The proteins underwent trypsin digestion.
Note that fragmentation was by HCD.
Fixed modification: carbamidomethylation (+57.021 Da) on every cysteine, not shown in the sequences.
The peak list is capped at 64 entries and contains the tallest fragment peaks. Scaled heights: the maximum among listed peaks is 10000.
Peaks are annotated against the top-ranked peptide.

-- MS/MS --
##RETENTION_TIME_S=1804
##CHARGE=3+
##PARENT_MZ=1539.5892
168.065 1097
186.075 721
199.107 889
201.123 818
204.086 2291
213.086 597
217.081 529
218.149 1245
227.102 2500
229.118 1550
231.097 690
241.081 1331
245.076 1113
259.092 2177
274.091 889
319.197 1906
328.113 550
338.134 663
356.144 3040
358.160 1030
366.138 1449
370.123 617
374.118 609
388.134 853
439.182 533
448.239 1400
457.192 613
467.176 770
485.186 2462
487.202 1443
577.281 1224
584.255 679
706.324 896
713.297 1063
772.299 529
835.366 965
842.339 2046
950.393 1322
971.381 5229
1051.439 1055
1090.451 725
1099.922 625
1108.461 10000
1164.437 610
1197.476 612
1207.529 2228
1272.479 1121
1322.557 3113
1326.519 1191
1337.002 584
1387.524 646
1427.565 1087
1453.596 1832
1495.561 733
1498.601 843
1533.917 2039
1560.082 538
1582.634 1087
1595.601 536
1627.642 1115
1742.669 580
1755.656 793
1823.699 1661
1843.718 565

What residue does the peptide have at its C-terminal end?
Lysine (K)

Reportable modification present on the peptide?
No modifications to list.

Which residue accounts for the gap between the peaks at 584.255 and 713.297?
Delta = 129.042; match: glutamate (E) (residue mass 129.043).

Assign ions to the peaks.
218.15 = y2 +AK; 319.20 = y3 +T; 448.24 = y4 +E; 577.28 = y5 +E; 706.32 = y6 +E; 835.37 = y7 +E; 950.39 = y8 +D; 1051.44 = y9 +T; 1108.46 = y10 +G; 1207.53 = y11 +V; 1322.56 = y12 +D; 1453.60 = y13 +M; 1582.63 = y14 +E; 1099.92 = y19 2+; 1164.44 = y20 2+ +E; 1272.48 = y22 2+ +DT; 1337.00 = y23 2+ +E; 1387.52 = y24 2+ +T; 1495.56 = y26 2+ +DT; 1560.08 = y27 2+ +E; 1595.60 = y28 2+ +A; 1823.70 = y32 2+; 229.12 = b2 +VE; 358.16 = b3 +E; 487.20 = b4 +E; 584.26 = b5 +P; 713.30 = b6 +E; 842.34 = b7 +E; 971.38 = b8 +E; 1197.48 = b10 +PE; 1326.52 = b11 +E; 1427.57 = b12 +T; 1498.60 = b13 +A; 1627.64 = b14 +E; 1742.67 = b15 +D; 1843.72 = b16 +T; 1090.45 = y10-H2O; 201.12 = a2; 1533.92 = parent-NH3 3+; 199.11 = int. EP-CO; 213.09 = int. ET-H2O; 217.08 = int. DT; 227.10 = int. EP; 231.10 = int. ET; 241.08 = int. EE-H2O; 245.08 = int. ED; 259.09 = int. EE; 338.13 = int. EEP-H2O; 356.14 = int. EEP; 370.12 = int. EEE-H2O; 374.12 = int. EDE; 388.13 = int. EEE; 457.19 = int. PEET; 485.19 = int. EEEP

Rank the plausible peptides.
VEEEPEEEPEETAEDTTEDTEQDEDEEMDVGTDEEEETAK
Est. probability: 99%

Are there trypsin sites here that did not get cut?
It has none.

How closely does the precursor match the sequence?
Calculated m/z: 1539.5930; error: -2.4 ppm.

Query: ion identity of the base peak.
The m/z 1108.461 peak is y10, meaning the last 10 residues (GTDEEEETAK), charge 1+.

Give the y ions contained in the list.
y2, y3, y4, y5, y6, y7, y8, y9, y10, y11, y12, y13, y14, y19, y20, y22, y23, y24, y26, y27, y28 and y32.